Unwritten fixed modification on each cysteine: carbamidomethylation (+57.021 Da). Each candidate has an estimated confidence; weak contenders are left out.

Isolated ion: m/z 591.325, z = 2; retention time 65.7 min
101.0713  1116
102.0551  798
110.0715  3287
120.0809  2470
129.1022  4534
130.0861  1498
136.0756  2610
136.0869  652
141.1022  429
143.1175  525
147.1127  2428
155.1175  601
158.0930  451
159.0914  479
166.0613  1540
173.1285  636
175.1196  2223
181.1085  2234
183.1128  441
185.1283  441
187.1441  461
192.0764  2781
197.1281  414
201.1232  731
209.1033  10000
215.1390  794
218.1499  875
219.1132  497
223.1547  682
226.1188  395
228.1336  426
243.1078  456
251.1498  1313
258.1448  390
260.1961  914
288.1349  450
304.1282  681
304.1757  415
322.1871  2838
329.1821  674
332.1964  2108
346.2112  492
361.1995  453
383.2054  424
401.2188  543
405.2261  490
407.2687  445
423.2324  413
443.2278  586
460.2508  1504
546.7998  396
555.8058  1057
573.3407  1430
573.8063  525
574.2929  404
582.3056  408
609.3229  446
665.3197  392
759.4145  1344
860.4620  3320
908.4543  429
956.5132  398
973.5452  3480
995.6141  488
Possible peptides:
1. AHLTWLNQAK	secure
Modifications: none | Formula: C54H84N16O14 | Explained intensity: 67% | Backbone bonds with an ion: 9 of 9 | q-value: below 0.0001 | Protein's organism: Mus musculus | Residues the ladder does not order: none
Ions assigned: 147.11 y1 | 218.15 y2 | 346.21 y3 | 460.25 y4 | 573.34 y5 | 759.41 y6 | 860.46 y7 | 973.55 y8 | 555.81 y9++ | 209.10 b2 | 322.19 b3 | 423.23 b4 | 129.10 y1-H2O | 130.09 y1-NH3 | 201.12 y2-NH3 | 329.18 y3-NH3 | 443.23 y4-NH3 | 956.51 y8-NH3 | 546.80 y9-H2O++ | 304.18 b3-H2O | 405.23 b4-H2O | 181.11 a2 | 187.14 int. LT-CO | 197.13 int. LT-H2O | 215.14 int. LT | 223.15 int. HL-CO | 228.13 int. LN | 243.11 int. NQ | 251.15 int. HL | 288.13 int. TW | 383.21 int. LTW-H2O | 401.22 int. LTW | 101.07 imm Q | 110.07 imm H | 159.09 imm W

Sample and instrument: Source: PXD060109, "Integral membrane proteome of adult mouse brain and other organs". Biological source: Mus musculus. The digesting enzyme was trypsin.